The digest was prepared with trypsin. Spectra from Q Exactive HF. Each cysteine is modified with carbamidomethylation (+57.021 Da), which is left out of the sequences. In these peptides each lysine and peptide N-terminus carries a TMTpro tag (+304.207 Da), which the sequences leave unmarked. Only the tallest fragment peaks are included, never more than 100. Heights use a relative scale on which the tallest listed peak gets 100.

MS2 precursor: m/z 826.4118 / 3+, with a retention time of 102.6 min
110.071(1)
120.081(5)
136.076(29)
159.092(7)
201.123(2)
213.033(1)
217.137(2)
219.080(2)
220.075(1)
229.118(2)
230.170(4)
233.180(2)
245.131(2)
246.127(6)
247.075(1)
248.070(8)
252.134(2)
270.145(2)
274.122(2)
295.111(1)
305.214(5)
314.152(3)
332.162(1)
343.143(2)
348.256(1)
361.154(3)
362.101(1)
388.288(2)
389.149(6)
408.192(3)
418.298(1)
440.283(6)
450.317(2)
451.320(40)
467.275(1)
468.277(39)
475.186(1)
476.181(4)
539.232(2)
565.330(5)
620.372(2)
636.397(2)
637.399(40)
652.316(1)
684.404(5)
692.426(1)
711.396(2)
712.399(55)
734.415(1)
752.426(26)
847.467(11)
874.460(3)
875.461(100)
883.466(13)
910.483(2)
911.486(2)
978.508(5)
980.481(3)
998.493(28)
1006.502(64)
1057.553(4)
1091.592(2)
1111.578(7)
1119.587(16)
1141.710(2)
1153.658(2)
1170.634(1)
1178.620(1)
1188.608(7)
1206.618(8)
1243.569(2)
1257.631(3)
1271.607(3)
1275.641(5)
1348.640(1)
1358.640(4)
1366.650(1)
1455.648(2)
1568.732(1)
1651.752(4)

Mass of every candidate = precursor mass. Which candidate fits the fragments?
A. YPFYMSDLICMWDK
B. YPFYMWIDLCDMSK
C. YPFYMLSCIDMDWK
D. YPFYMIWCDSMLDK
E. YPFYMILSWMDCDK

Answer C: YPFYMLSCIDMDWK.

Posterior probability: 99%
Fragment assignments: {"120.081": "immonium F", "136.076": "immonium Y", "159.092": "immonium W", "201.123": "internal-LS", "219.080": "internal-DM-CO", "220.075": "internal-SC-CO", "229.118": "internal-ID", "245.131": "internal-PF", "246.127": "internal-CI-CO", "247.075": "internal-DM", "248.070": "internal-SC", "274.122": "internal-CI", "295.111": "internal-YM", "305.214": "whole tag", "314.152": "internal-MLS-H2O", "332.162": "internal-MLS", "343.143": "internal-LSC-H2O", "361.154": "internal-LSC", "362.101": "internal-DMD", "389.149": "internal-CID", "408.192": "internal-PFY", "440.283": "a1", "451.320": "y1", "468.277": "b1", "475.186": "internal-IDMD", "476.181": "internal-SCID", "539.232": "internal-PFYM", "565.330": "b2", "620.372": "y2-NH3", "637.399": "y2", "652.316": "internal-PFYML", "684.404": "a3", "712.399": "b3", "734.415": "y3-H2O", "752.426": "y3", "847.467": "a4", "875.461": "b4", "883.466": "y4", "978.508": "a5", "980.481": "y5-H2O", "998.493": "y5", "1006.502": "b5", "1091.592": "a6", "1111.578": "y6", "1119.587": "b6", "1178.620": "a7", "1188.608": "b7-H2O", "1206.618": "b7", "1271.607": "y7", "1348.640": "b8-H2O", "1358.640": "y8", "1366.650": "b8"}